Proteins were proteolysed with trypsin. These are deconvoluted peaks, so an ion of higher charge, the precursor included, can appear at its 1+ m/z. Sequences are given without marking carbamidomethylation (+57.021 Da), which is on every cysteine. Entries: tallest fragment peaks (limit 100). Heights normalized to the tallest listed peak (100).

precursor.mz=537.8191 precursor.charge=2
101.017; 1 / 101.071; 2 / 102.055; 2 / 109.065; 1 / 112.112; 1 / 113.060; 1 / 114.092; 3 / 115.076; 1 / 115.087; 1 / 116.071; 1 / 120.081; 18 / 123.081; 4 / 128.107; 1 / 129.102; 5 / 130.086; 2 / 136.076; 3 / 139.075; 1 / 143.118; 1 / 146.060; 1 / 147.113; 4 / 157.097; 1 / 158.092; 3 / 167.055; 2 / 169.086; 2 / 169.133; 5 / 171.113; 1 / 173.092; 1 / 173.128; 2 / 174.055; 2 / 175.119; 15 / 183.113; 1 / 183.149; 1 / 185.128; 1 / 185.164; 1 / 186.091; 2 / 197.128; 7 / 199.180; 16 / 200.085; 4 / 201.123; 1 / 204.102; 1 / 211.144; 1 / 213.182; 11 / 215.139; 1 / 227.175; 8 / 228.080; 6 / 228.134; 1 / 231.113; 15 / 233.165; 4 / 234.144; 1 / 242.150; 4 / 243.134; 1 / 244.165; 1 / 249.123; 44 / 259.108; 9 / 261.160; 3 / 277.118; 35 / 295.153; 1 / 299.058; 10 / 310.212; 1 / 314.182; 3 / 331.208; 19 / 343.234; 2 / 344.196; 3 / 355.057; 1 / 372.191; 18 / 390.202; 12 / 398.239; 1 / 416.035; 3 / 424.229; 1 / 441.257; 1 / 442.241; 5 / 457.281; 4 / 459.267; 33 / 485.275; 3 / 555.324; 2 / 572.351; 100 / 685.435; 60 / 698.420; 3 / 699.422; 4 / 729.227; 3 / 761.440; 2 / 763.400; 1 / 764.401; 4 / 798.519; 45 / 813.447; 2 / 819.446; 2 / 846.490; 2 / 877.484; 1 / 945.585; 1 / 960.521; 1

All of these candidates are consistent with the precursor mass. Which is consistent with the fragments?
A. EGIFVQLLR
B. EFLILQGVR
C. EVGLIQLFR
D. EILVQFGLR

Select B (EFLILQGVR).

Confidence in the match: firm
Marked peaks: 101.071 imm(Q) | 102.055 a1 | 120.081 imm(F) | 129.102 internal GV-CO | 157.097 internal GV | 158.092 y1-NH3 | 175.119 y1 | 199.180 internal LI-CO | 227.175 internal LI | 233.165 internal FL-CO | 242.150 internal LQ | 249.123 a2 | 259.108 b2-H2O | 261.160 internal FL | 277.118 b2 | 314.182 y3-NH3 | 331.208 y3 | 372.191 b3-H2O | 390.202 b3 | 398.239 internal LQGV | 441.257 y4-H2O | 442.241 y4-NH3 | 459.267 y4 | 485.275 b4-H2O | 555.324 y5-NH3 | 572.351 y5 | 685.435 y6 | 798.519 y7 | 945.585 y8